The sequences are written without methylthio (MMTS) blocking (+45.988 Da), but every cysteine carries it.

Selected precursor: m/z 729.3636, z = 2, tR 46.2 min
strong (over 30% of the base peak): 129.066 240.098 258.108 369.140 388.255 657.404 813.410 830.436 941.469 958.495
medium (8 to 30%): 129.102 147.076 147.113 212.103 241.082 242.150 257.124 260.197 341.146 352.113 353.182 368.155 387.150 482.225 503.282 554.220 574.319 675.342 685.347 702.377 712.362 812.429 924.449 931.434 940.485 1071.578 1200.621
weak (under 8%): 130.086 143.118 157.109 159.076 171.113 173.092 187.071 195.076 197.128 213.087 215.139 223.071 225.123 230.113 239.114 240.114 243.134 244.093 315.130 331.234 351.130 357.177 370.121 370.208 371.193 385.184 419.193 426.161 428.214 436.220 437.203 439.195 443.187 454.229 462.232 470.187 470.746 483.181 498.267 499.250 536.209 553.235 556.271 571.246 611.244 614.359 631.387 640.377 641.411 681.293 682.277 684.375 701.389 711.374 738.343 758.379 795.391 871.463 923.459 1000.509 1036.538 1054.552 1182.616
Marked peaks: y1 +K at 147.113, y2 +I at 260.197, y3 +A at 331.234, y4 +G at 388.255, y5 +D at 503.282, y6 +A at 574.319, y7 +Q at 702.377, y8 +Q at 830.436, y9 +Q at 958.495, y10 +L at 1071.578, y11 +E at 1200.621, b2 +EQ at 258.108, b3 +E at 387.150, y1-H2O at 129.102, y1-NH3 at 130.086, y7-NH3 at 685.347, y8-H2O at 812.429, y8-NH3 at 813.410, y9-H2O at 940.485, y9-NH3 at 941.469, y9-H2O++ at 470.746, y10-NH3 at 1054.552, y11-H2O at 1182.616, b2-H2O at 240.098, b2-NH3 at 241.082, b3-H2O at 369.140, b3-NH3 at 370.121, b4-H2O at 482.225, b6-H2O at 738.343, a2 at 230.113, internal-GA at 129.066, internal-AD-CO at 159.076, internal-AD at 187.071, internal-EL-CO at 215.139, internal-EL-H2O at 225.123, internal-LQ at 242.150, internal-EL at 243.134, internal-ADG at 244.093, internal-QQ at 257.124, internal-QAD at 315.130, internal-QEL-H2O at 353.182, internal-DGAI at 357.177, internal-LQQ at 370.208, internal-QEL at 371.193, internal-QQQ at 385.184, internal-QQAD at 443.187, internal-LQQQ at 498.267, internal-QELQ at 499.250
Sequences that fit:
  EQELQQQADGAIK 99%
Modifications: none
Monoisotopic mass: 1456.7158 Da
Explained intensity: 70%
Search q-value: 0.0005
From protein: Clu domain-containing protein (Mp_6g08800, A0AAF6BQ08)
Taxon: Marchantia polymorpha

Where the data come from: The sample material stems from Marchantia polymorpha. Protease: trypsin. Instrument and fragmentation method: Orbitrap Exploris 480, HCD.